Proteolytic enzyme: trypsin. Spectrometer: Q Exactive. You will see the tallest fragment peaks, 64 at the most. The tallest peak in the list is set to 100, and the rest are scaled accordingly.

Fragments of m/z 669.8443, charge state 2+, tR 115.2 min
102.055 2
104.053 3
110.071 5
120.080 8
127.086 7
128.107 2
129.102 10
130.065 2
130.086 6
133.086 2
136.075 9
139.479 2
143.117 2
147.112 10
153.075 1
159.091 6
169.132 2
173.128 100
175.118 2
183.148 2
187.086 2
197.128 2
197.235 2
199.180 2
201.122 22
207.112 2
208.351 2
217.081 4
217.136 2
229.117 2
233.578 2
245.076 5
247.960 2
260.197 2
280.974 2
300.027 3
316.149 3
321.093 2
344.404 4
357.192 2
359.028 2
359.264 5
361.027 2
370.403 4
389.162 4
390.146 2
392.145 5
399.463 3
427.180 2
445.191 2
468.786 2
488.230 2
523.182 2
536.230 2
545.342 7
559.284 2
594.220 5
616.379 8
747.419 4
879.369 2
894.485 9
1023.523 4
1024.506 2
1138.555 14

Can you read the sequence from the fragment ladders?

Precursor neutral mass is 1337.674 Da (m/z 669.8443, charge state 2+).

y ions read from the C-terminal end; the starting point is water plus a proton (19.018):
y1 147.112: +128.094 = K
y2 260.197: +113.085 = L/I
y3 359.264: +99.067 = V
y4 545.342: +186.078 = W
y5 616.379: +71.037 = A
y6 747.419: +131.040 = M
y7 894.485: +147.066 = F
y8 1023.523: +129.038 = E
y9 1138.555: +115.032 = D
From the final y ion to the whole peptide (MH+): 200.13 = a gap that may be L/I + S, or T + V (this step gives no order)

b-ion ladder, read starting at the N-terminus, from a single proton (1.007):
b2 201.122: +200.115 = a gap that may be L/I + S, or T + V (this step gives no order)
b3 316.149: +115.027 = D
b4 445.191: +129.042 = E

What the steps support is [200.115 Da]DEFMAWVLK; they leave the rest open. Leu and Ile weigh the same, so both are written L.

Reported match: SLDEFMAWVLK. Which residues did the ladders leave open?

200.115 = SL (calculated 200.116)
Total: 1337.669 Da calculated, 1337.674 Da from the precursor.

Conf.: 99%
Assignments:
  147.112 y1
  260.197 y2
  359.264 y3
  545.342 y4
  616.379 y5
  747.419 y6
  894.485 y7
  1023.523 y8
  1138.555 y9
  201.122 b2
  316.149 b3
  445.191 b4
  129.102 y1-18
  130.086 y1-17
  427.180 b4-18
  173.128 a2
  217.081 DE-28 internal
  229.117 LD internal
  245.076 DE internal
  357.192 AWV internal
  389.162 MAW internal
  392.145 DEF internal
  488.230 MAWV internal
  523.182 DEFM internal
  536.230 FMAW internal
  102.055 imm E
  104.053 imm M
  120.080 imm F
  159.091 imm W